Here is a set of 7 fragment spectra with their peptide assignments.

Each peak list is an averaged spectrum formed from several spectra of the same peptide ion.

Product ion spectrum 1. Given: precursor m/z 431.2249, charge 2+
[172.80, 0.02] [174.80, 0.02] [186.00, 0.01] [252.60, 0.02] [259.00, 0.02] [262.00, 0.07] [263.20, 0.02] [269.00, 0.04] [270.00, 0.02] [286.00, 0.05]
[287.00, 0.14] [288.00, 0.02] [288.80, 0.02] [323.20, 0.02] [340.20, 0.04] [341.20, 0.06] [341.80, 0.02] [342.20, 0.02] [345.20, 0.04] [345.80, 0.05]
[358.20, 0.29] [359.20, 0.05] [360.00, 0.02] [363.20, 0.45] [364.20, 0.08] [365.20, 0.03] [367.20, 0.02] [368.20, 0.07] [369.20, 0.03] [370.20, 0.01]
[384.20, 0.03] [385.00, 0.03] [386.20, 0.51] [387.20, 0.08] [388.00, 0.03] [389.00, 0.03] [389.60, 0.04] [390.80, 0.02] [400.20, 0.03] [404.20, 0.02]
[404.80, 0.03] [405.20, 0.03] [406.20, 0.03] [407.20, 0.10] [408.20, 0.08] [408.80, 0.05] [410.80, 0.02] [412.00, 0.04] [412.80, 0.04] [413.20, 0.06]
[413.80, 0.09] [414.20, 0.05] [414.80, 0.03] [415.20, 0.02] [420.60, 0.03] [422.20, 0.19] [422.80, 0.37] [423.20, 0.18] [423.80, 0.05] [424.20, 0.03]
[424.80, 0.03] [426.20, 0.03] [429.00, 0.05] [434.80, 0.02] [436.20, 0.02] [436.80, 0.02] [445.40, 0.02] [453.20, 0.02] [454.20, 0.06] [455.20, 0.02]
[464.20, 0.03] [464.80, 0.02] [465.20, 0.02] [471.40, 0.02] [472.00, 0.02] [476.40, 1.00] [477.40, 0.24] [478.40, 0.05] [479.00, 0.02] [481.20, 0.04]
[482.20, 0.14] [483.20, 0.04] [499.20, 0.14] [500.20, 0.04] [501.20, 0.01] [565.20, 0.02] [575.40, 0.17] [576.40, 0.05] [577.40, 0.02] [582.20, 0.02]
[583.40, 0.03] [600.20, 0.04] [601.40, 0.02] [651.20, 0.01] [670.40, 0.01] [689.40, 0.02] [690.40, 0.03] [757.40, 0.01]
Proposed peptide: DGNVITSR (0.99)
Calculated mass: 860.4352 Da
Explained intensity: 57%
Taxon: Danio rerio
Labelled peaks: {"y3+ +TSR": 363.20, "y4+ +I": 476.40, "y5+ +V": 575.40, "y6+ +N": 689.40, "b3+ +DGN": 287.00, "b4+ +V": 386.20, "b5+ +I": 499.20, "b6+ +T": 600.20, "b3-H2O+": 269.00, "b4-H2O+": 368.20, "b5-H2O+": 481.20, "b5-NH3+": 482.20, "a4+": 358.20, "p-H2O++": 422.20, "y3+ M+1": 364.20, "b4+ M+1": 387.20, "y4+ M+1": 477.40, "b5-NH3+ M+1": 483.20, "b5+ M+1": 500.20, "y5+ M+1": 576.40}

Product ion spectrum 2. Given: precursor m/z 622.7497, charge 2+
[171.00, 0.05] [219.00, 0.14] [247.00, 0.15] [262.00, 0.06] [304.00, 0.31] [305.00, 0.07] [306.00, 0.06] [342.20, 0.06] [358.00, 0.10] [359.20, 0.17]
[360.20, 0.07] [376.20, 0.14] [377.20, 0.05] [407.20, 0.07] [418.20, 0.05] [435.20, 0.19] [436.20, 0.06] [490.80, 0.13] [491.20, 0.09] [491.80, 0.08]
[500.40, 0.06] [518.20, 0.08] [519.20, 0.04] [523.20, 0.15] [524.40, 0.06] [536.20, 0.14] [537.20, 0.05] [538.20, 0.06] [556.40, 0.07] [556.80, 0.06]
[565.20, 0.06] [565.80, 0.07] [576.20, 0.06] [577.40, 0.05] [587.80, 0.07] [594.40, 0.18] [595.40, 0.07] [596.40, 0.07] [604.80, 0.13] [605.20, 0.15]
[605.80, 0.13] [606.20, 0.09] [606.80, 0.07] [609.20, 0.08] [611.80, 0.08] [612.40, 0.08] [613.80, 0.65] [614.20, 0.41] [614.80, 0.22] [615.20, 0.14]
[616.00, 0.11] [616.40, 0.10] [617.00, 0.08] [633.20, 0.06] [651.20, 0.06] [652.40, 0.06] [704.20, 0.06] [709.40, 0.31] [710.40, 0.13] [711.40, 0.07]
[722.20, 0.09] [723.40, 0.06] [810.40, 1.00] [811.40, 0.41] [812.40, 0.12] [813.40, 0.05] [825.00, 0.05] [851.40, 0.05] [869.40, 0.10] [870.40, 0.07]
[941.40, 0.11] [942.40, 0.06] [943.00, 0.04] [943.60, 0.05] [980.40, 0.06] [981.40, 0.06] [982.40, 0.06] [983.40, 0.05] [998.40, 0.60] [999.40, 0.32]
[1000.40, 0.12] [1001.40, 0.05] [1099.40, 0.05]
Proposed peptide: DMGMTDAFNDK (0.99)
Calculated mass: 1243.4849 Da
Explained intensity: 60%
Labelled peaks: {"y3+ +NDK": 376.20, "y4+ +F": 523.20, "y5+ +A": 594.40, "y6+ +D": 709.40, "y7+ +T": 810.40, "y8+ +M": 941.40, "y9+ +G": 998.40, "b2+ +DM": 247.00, "b3+ +G": 304.00, "b4+ +M": 435.20, "b5+ +T": 536.20, "b6+ +D": 651.20, "b7+ +A": 722.20, "b8+ +F": 869.40, "y3-NH3+": 359.20, "y5-H2O+": 576.20, "y9-H2O+": 980.40, "y9-H2O++": 490.80, "b5-H2O+": 518.20, "b6-H2O+": 633.20, "b7-H2O+": 704.20, "b8-H2O+": 851.40, "a2+": 219.00, "a4+": 407.20, "p-H2O++": 613.80, "y3+ M+1": 377.20, "b4+ M+1": 436.20, "b5+ M+1": 537.20, "y5+ M+1": 595.40, "y6+ M+1": 710.40, "y7+ M+1": 811.40, "b8+ M+1": 870.40, "y8+ M+1": 942.40, "y9+ M+1": 999.40}

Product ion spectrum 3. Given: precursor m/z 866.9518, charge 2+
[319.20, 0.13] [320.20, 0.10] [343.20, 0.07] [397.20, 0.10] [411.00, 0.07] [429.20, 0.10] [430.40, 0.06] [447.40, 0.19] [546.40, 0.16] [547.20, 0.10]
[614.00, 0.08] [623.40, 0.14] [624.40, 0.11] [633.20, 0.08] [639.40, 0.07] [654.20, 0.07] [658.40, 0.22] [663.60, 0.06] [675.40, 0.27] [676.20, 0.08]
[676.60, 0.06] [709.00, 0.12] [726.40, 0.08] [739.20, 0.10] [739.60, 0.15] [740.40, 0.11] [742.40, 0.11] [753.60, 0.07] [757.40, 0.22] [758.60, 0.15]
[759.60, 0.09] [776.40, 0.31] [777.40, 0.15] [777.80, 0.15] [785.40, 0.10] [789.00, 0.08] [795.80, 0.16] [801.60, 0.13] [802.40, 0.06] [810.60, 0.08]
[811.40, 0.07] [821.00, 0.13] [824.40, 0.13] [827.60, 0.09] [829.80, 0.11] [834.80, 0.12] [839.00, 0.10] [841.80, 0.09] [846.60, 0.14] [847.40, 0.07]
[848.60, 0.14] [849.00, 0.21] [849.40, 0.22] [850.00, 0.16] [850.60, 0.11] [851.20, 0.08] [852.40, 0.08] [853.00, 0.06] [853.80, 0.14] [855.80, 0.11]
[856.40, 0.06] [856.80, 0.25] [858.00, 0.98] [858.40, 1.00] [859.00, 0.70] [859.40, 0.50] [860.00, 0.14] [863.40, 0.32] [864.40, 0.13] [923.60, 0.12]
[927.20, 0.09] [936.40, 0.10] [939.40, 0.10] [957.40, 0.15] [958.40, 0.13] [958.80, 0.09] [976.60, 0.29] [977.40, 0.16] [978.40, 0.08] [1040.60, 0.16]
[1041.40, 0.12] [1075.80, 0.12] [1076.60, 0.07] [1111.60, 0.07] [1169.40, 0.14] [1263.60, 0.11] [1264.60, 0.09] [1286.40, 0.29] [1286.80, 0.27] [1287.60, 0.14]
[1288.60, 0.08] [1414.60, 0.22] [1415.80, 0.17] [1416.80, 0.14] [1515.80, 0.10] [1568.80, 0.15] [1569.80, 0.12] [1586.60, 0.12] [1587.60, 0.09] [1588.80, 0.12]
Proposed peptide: DVQDSLVISTEVQTAK (0.99)
Calculated mass: 1731.8891 Da
Explained intensity: 33%
Labelled peaks: {"y3+ +TAK": 319.20, "y4+ +Q": 447.40, "y5+ +V": 546.40, "y6+ +E": 675.40, "y7+ +T": 776.40, "y8+ +S": 863.40, "y9+ +I": 976.60, "y10+ +V": 1075.80, "b3+ +DVQ": 343.20, "b6+ +DSL": 658.40, "b7+ +V": 757.40, "b9+ +IS": 957.40, "b12+ +TEV": 1286.80, "b13+ +Q": 1414.60, "b14+ +T": 1515.80, "y4-H2O+": 429.20, "b8-H2O+": 852.40, "b10-H2O+": 1040.60, "b15-H2O+": 1568.80, "p-H2O++": 858.40, "y7+ M+1": 777.40, "y8+ M+1": 864.40, "y9+ M+1": 977.40, "b10-H2O+ M+1": 1041.40}

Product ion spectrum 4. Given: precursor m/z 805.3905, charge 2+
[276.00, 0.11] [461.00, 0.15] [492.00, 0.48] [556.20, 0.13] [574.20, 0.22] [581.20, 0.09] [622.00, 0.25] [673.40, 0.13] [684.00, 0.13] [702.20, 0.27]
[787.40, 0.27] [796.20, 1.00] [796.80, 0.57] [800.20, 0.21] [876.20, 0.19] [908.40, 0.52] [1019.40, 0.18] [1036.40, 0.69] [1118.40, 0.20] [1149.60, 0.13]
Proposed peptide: MIDTLQSSLESETR (0.90)
Calculated mass: 1608.7665 Da
Explained intensity: 74%
Labelled peaks: {"y2+ +TR": 276.00, "y4+ +SE": 492.00, "y8+": 908.40, "y9+ +Q": 1036.40, "y10+ +L": 1149.60, "b4+": 461.00, "b5+ +L": 574.20, "b6+ +Q": 702.20, "b8+ +SS": 876.20, "b10+ +LE": 1118.40, "y9-NH3+": 1019.40, "b5-H2O+": 556.20, "b6-H2O+": 684.00, "p-H2O++": 796.20}

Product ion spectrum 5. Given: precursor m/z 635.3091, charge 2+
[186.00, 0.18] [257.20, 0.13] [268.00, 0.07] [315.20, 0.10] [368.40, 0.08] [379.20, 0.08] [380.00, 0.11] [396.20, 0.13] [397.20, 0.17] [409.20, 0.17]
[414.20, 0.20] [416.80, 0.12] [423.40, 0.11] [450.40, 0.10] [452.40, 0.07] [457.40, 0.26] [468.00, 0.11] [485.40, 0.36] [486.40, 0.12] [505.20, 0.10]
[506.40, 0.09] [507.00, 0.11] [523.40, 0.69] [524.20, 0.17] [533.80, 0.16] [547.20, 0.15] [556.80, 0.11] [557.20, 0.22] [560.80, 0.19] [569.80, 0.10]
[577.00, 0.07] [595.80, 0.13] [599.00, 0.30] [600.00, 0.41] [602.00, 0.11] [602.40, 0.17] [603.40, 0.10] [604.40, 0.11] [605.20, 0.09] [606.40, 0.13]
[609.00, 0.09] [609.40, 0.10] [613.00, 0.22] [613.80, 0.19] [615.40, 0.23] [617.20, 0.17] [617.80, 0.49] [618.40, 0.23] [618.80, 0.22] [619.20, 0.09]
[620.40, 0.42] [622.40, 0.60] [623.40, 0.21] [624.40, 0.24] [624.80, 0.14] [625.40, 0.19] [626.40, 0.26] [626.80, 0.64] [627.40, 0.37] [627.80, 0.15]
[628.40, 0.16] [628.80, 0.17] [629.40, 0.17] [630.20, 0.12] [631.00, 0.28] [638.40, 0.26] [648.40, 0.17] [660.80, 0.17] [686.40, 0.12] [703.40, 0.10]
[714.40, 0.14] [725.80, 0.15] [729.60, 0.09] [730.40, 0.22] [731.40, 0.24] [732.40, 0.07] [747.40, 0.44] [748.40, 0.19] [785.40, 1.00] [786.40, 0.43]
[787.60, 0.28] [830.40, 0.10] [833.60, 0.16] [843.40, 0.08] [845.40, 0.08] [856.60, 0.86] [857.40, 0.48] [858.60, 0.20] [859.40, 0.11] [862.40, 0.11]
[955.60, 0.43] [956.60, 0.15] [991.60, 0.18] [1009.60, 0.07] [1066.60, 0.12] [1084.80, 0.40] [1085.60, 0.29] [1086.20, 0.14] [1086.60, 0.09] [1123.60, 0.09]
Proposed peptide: GQEVAYVNFDK (0.99)
Calculated mass: 1268.6037 Da
Explained intensity: 41%
Labelled peaks: {"y3+ +FDK": 409.20, "y4+ +N": 523.40, "y5+ +V": 622.40, "y6+ +Y": 785.40, "y7+ +A": 856.60, "y8+ +V": 955.60, "y9+ +E": 1084.80, "b3+ +GQE": 315.20, "b4+ +V": 414.20, "b5+ +A": 485.40, "b6+ +Y": 648.40, "b7+ +V": 747.40, "b10+ +NFD": 1123.60, "b4-H2O+": 396.20, "b4-NH3+": 397.20, "b7-NH3+": 730.40, "b8-H2O+": 843.40, "b9-NH3+": 991.60, "p-H2O++": 626.80, "b5+ M+1": 486.40, "y5+ M+1": 623.40, "b7+ M+1": 748.40, "y6+ M+1": 786.40, "y7+ M+1": 857.40, "y8+ M+1": 956.60}

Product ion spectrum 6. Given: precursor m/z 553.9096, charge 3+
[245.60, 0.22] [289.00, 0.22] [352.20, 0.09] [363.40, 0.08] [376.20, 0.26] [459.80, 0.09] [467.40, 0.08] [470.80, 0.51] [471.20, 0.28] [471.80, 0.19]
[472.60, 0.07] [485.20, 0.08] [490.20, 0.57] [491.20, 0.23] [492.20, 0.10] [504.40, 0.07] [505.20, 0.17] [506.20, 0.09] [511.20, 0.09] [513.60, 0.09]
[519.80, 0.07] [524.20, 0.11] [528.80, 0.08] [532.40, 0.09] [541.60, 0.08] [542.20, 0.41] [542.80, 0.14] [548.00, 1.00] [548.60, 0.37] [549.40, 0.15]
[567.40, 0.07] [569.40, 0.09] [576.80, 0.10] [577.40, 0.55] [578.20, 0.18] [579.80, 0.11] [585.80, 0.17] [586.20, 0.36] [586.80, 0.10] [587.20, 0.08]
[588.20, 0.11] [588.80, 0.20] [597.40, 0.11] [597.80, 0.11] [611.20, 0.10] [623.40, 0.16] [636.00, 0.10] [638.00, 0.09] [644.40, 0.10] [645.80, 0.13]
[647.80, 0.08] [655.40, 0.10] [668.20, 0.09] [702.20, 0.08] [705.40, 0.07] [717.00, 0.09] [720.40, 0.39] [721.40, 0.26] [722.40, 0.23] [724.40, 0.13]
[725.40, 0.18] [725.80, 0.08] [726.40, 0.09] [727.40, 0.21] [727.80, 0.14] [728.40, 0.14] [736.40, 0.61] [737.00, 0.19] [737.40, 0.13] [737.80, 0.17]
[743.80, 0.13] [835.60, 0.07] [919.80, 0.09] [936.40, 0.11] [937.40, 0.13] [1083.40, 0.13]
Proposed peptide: GMYDGPVSEFSPMSR (0.99)
Calculated mass: 1658.7069 Da
Explained intensity: 43%
Taxon: Danio rerio
Labelled peaks: {"y4+": 490.20, "y5+ +S": 577.40, "y6+ +F": 724.40, "y8++ +SE": 470.80, "y11++ +GPV": 597.40, "y13++ +YD": 736.40, "b3+ +GMY": 352.20, "b4+ +D": 467.40, "b5+ +G": 524.20, "b7+ +PV": 720.40, "b9+ +SE": 936.40, "b10+ +F": 1083.40, "b10++": 542.20, "b11++ +S": 586.20, "y3-NH3+": 376.20, "y7-H2O+": 835.60, "p-H2O+++": 548.00, "y4+ M+1": 491.20}

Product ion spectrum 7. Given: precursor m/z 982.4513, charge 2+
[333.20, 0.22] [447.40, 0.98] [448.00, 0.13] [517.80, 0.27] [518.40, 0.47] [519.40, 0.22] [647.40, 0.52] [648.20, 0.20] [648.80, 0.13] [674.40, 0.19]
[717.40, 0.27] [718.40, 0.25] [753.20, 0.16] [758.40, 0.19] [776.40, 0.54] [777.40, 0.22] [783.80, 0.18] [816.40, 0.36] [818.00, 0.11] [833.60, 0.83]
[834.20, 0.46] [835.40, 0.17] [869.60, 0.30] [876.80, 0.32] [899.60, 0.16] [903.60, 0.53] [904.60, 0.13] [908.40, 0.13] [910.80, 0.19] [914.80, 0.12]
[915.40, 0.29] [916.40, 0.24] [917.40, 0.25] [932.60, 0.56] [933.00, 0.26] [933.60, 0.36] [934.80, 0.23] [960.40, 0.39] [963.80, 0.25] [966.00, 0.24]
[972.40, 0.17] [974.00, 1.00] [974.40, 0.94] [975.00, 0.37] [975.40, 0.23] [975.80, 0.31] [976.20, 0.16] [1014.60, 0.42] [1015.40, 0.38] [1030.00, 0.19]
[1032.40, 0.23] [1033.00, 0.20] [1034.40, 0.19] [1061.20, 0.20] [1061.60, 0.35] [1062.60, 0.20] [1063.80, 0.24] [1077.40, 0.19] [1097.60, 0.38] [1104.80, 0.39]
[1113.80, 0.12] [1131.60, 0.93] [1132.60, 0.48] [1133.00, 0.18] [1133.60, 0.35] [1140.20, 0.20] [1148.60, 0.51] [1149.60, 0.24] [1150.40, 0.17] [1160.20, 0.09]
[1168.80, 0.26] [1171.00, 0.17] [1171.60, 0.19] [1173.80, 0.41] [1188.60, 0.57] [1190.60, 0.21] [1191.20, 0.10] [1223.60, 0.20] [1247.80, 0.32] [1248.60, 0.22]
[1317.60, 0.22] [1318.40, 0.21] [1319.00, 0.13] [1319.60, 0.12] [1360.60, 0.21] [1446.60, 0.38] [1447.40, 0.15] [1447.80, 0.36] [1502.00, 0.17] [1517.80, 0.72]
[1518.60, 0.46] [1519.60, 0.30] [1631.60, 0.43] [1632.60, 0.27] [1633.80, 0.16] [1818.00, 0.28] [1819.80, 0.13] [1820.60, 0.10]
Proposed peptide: DDIEMIVSEVGEEANWK (0.99)
Calculated mass: 1962.8881 Da
Explained intensity: 49%
Labelled peaks: {"y2+ +WK": 333.20, "y3+ +N": 447.40, "y4+ +A": 518.40, "y5+ +E": 647.40, "y6+ +E": 776.40, "y7+ +G": 833.60, "y8+ +V": 932.60, "y9+ +E": 1061.60, "y10+ +S": 1148.60, "y11+ +V": 1247.80, "y12+ +I": 1360.60, "b6+": 717.40, "b7+ +V": 816.40, "b8+ +S": 903.60, "b9+ +E": 1032.40, "b10+ +V": 1131.60, "b11+ +G": 1188.60, "b12+ +E": 1317.60, "b13+ +E": 1446.60, "b14+ +A": 1517.80, "b15+ +N": 1631.60, "b16+ +W": 1818.00, "y6-H2O+": 758.40, "y8-NH3+": 915.40, "b9-H2O+": 1014.60, "p-NH3++": 974.40, "y4+ M+1": 519.40, "y6+ M+1": 777.40, "b8+ M+1": 904.60, "y9+ M+1": 1062.60, "b10+ M+1": 1132.60, "y10+ M+1": 1149.60, "b12+ M+1": 1318.40, "b13+ M+1": 1447.40, "b15+ M+1": 1632.60}

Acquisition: The analysed material came from Danio rerio. Method used for fragmentation: CID. Low-resolution MS/MS; allow 0.5 m/z on fragment masses.